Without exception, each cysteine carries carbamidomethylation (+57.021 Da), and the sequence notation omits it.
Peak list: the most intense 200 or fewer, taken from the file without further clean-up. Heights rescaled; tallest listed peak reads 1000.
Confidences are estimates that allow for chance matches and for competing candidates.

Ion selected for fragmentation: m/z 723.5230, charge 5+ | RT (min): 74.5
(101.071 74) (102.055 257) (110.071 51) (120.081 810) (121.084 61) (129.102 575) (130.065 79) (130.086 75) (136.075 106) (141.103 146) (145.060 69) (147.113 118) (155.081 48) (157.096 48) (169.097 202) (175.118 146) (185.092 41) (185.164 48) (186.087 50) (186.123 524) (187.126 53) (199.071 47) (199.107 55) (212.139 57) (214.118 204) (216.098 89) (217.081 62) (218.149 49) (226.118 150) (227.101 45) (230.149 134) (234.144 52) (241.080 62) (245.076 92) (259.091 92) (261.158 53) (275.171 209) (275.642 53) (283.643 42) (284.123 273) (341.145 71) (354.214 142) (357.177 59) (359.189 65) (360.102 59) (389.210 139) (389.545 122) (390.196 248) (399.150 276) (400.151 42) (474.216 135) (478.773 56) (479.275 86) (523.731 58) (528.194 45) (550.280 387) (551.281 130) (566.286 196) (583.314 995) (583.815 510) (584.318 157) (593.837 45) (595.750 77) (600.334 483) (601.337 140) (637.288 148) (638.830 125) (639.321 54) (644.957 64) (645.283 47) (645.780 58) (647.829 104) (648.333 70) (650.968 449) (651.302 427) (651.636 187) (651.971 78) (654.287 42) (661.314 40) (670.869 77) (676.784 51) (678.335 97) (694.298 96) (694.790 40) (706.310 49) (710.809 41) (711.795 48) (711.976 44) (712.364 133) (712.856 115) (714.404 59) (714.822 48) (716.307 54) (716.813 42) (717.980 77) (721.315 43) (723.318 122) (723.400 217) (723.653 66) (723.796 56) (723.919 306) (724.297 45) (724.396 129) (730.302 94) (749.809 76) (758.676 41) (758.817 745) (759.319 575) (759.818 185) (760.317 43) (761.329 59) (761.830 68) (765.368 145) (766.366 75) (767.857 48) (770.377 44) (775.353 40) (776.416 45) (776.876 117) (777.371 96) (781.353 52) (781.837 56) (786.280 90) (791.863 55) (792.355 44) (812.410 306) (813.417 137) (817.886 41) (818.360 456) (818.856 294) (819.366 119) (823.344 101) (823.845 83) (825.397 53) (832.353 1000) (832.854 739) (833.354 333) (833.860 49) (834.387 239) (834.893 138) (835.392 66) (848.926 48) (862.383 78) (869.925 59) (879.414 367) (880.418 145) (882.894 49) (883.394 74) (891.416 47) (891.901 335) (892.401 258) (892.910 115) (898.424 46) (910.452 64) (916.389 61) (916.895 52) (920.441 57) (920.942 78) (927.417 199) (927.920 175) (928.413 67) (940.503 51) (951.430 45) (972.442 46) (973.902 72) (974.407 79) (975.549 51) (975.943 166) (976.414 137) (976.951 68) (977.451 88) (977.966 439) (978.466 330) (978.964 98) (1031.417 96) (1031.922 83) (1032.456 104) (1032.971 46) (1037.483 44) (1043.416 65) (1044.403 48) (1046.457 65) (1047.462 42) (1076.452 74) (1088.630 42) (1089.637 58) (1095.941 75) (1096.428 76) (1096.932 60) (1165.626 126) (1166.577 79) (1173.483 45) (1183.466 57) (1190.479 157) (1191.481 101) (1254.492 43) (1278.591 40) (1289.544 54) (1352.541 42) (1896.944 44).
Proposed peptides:
1. TKEDPTDEHYGWGFPADDEEEPGAKPDPLN[+0.9840]GAK (confidence 95%)
Modifications: deamidation on N30; Calculated mass: 3612.5805 Da; Organism: Marchantia polymorpha
Fragment annotation: 102.055 is immonium E, 110.071 is immonium H, 120.081 is immonium F, 121.084 is immonium F isotope, 129.102 is y1-H2O, 130.086 is y1-NH3, 136.075 is immonium Y, 141.103 is int(PA-CO), 147.113 is y1, 155.081 is int(PG), 169.097 is int(PA), 199.071 is int(TD-H2O), 199.107 is int(PT), 212.139 is b2-H2O, 217.081 is int(TD), 218.149 is y2, 226.118 is int(PGA), 227.101 is int(EP), 230.149 is b2, 241.080 is int(EE-H2O), 245.076 is int(ED), 259.091 is int(EE), 275.171 is y3, 284.123 is int(PAD), 354.214 is int(PGAK), 357.177 is int(LN[+0.9840]GA), 359.189 is b3, 360.102 is int(DDE), 389.210 is y12 3+, 389.545 is y12 3+ isotope, 390.196 is y4, 399.150 is int(PADD), 400.151 is int(PADD) isotope, 474.216 is b4, 528.194 is int(PADDE), 566.286 is int(PGAKPD), 583.314 is y12 2+, 583.815 is y12 2+ isotope, 584.318 is y12 2+ 2nd isotope, 600.334 is y6, 601.337 is y6 isotope, 638.830 is y13-H2O 2+, 639.321 is y13-NH3 2+, 647.829 is y13 2+, 648.333 is y13 2+ isotope, 650.968 is y19 3+, 651.302 is y19 3+ isotope, 651.636 is y19 3+ 2nd isotope, 651.971 is y19 3+ 3rd isotope, 712.364 is y14 2+, 730.302 is b12 2+, 749.809 is b13-H2O 2+, 758.817 is b13 2+, 759.319 is b13 2+ isotope, 759.818 is b13 2+ 2nd isotope, 760.317 is b13 2+ 3rd isotope, 767.857 is y15-H2O 2+, 776.876 is y15 2+, 777.371 is y15 2+ isotope, 812.410 is y8, 813.417 is y8 isotope, 823.344 is b14-H2O 2+, 823.845 is b14-H2O 2+ isotope, 825.397 is y16-H2O 2+, 832.353 is b14 2+, 832.854 is b14 2+ isotope, 833.354 is b14 2+ 2nd isotope, 833.860 is b14 2+ 3rd isotope, 834.387 is y16 2+, 834.893 is y16 2+ isotope, 835.392 is y16 2+ 2nd isotope, 882.894 is y17-H2O 2+, 883.394 is y17-NH3 2+, 891.901 is y17 2+, 892.401 is y17 2+ isotope, 892.910 is y17 2+ 2nd isotope, 916.389 is b8, 927.417 is y18 2+, 927.920 is y18 2+ isotope, 940.503 is y9, 973.902 is b17 2+, 974.407 is b17 2+ isotope, 975.943 is y19 2+, 1031.417 is b18 2+, 1031.922 is b18 2+ isotope, 1095.941 is b19 2+, 1165.626 is y12

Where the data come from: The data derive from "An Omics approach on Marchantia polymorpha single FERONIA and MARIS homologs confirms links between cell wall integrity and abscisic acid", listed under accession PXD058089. The sample material stems from Marchantia polymorpha. Enzymatic digestion was performed using trypsin. Fragment spectra were generated by HCD and measured on Q Exactive Plus.